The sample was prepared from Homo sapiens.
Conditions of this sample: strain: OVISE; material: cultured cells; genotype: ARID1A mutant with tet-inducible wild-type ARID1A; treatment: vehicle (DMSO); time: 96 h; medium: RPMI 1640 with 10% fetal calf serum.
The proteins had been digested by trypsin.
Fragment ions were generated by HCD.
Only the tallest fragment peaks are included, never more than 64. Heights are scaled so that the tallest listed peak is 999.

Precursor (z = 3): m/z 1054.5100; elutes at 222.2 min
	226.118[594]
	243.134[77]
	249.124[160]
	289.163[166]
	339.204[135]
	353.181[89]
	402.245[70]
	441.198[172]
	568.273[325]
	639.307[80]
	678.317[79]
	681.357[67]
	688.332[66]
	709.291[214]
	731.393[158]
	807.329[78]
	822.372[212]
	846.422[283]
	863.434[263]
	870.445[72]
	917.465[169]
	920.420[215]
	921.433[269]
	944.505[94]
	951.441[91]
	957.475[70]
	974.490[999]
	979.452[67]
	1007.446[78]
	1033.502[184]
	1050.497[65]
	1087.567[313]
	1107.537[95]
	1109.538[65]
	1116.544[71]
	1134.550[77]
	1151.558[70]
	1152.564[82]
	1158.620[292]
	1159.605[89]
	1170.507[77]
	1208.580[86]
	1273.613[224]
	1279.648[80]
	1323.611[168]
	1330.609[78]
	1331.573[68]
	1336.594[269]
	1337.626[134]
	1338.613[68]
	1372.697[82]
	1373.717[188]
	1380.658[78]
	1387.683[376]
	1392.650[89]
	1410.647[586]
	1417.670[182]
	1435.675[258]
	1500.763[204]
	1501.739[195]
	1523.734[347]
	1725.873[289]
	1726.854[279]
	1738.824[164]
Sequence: YPSVAC(cam)EILTSDVPQINDALGADESLLNR as its M+1 isotope, 85%
Modifications: carbamidomethylation on C6 | Chemical formula: C135H218N36O49S | Calculated monoisotopic mass: 3159.5394 Da | Matched intensity: 56% | Precursor neutral mass: 3160.508 Da (M+1 peak)
Fragment matches: y9+ (974.490), int. PQ (226.118), y13+ (1387.683), int. PQIND (568.273), y10+ (1087.567), y11+ (1158.620), y16+ (1725.873), y7+ (846.422), b12+ (1336.594), y16++ (863.434), b13+ (1435.675), y12+ (1273.613), b8+ (920.420), y14+ (1500.763), b9+ (1033.502), b13-H2O+ (1417.670), y8+ (917.465), y2+ (289.163), y6+ (731.393), int. PQI (339.204), int. PQINDA (639.307), b7+ (807.329), int. EI (243.134), b10+ (1134.550), b10-H2O+ (1116.544), y9-NH3+ (957.475), y3+ (402.245)